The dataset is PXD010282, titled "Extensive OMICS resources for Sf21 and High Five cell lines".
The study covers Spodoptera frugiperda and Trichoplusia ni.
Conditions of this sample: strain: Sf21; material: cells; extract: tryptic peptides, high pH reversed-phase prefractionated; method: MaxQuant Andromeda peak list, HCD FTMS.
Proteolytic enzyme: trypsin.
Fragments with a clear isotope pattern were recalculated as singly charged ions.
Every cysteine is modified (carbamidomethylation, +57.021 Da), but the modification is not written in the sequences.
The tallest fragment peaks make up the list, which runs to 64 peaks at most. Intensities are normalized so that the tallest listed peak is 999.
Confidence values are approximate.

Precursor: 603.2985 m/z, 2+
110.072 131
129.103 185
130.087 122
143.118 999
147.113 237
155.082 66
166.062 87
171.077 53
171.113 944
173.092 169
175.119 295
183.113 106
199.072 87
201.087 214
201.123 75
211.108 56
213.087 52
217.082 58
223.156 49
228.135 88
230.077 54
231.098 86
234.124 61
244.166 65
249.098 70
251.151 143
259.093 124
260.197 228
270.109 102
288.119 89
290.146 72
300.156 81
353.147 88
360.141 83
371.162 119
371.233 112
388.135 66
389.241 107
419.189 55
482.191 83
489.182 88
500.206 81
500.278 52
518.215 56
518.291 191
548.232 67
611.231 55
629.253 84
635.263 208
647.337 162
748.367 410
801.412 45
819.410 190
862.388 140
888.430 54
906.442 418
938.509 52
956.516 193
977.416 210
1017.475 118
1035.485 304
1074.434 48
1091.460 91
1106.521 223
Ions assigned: {"147.113": "y1 +K", "260.197": "y2 +I", "389.241": "y3 +E", "748.367": "y6 +TEE", "819.410": "y7 +A", "906.442": "y8 +S", "1035.485": "y9 +E", "1106.521": "y10 +A", "171.113": "b2 +VA", "300.156": "b3 +E", "129.103": "y1-H2O", "130.087": "y1-NH3", "371.233": "y3-H2O", "888.430": "y8-H2O", "1017.475": "y9-H2O", "143.118": "a2", "155.082": "int AT-H2O", "173.092": "int AT", "199.072": "int ES-H2O", "201.087": "int AE", "213.087": "int TE-H2O", "217.082": "int ES", "231.098": "int TE", "259.093": "int EE", "270.109": "int AES-H2O", "288.119": "int AES", "360.141": "int TEE", "388.135": "int EEE", "489.182": "int TEEE"}
Leading candidate: VAESATEEEIK, near certain
Molecular formula: C50H84N12O22; Precursor neutral mass: 1204.582 Da; Order not shown by the fragments: T6-E8